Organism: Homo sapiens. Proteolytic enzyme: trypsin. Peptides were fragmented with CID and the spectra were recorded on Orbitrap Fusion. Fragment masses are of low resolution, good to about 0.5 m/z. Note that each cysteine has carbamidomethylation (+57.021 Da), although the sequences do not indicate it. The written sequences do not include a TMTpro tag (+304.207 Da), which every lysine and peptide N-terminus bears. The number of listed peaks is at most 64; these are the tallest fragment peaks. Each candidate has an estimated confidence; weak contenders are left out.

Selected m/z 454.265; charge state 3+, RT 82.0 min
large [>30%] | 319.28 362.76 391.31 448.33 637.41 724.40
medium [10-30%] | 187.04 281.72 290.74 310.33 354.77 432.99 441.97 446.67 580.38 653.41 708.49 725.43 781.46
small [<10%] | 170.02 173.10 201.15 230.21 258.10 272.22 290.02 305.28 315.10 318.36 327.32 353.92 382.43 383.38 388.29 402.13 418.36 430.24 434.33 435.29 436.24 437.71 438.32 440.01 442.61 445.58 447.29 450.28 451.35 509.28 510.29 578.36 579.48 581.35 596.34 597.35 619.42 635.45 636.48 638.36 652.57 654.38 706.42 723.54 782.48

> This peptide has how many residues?
The peptide is 8 residues long.

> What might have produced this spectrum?
GFSGAGEK, 99%

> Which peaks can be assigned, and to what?
290.74 (y2^2) | 319.28 (y3^2) | 354.77 (y4^2) | 362.76 (b5^2) | 383.38 (y5^2) | 391.31 (b6^2) | 434.33 (y1-17) | 435.29 (y1-17 13C) | 446.67 (b7-18^2) | 448.33 (prec-18^3) | 451.35 (y1) | 509.28 (b2) | 510.29 (b2 13C) | 578.36 (b3-18) | 579.48 (b3-18 13C) | 580.38 (y2) | 581.35 (y2 13C) | 596.34 (b3) | 597.35 (b3 13C) | 619.42 (y3-18) | 637.41 (y3) | 638.36 (y3 13C) | 653.41 (b4) | 654.38 (b4 13C) | 706.42 (b5-18) | 708.49 (y4) | 724.40 (b5) | 725.43 (b5 13C) | 781.46 (b6) | 782.48 (b6 13C)

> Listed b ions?
b2, b3, b4, b5 and b6.